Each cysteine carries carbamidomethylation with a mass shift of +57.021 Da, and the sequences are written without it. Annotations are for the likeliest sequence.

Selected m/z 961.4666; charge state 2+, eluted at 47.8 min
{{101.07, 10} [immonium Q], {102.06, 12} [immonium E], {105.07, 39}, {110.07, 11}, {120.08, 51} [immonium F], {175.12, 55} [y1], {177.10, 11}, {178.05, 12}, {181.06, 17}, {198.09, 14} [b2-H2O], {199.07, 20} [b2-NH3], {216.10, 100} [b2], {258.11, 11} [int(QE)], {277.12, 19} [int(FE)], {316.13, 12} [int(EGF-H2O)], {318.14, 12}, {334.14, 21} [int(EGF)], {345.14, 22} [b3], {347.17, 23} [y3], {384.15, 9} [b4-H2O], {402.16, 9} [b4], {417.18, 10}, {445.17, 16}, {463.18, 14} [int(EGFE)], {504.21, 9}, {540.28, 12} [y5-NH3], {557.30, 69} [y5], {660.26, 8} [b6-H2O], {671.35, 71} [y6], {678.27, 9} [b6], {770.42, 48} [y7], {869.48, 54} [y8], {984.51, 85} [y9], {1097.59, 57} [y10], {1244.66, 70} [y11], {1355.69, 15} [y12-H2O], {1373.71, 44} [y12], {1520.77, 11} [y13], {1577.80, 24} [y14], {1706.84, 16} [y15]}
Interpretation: SQEGFEFLDVVNPLGDR (99%)
Modified residues: none | Molecular formula: C85H128N22O29 | Calculated mass: 1920.9218 Da | Error: -1.6 ppm | Explained intensity: 88% | Bond coverage: 13 of 16 | Observed mass: 1920.919 Da | Order not fixed by the main ion series: S1-Q2, P13-L14, G15-D16

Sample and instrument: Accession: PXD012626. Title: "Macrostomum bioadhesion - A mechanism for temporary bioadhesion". Species of origin: Macrostomum lignano. Sample conditions: strain: DV1; material: adhesive footprints. The protease used was trypsin. Fragment spectra were generated by HCD and measured on Q Exactive.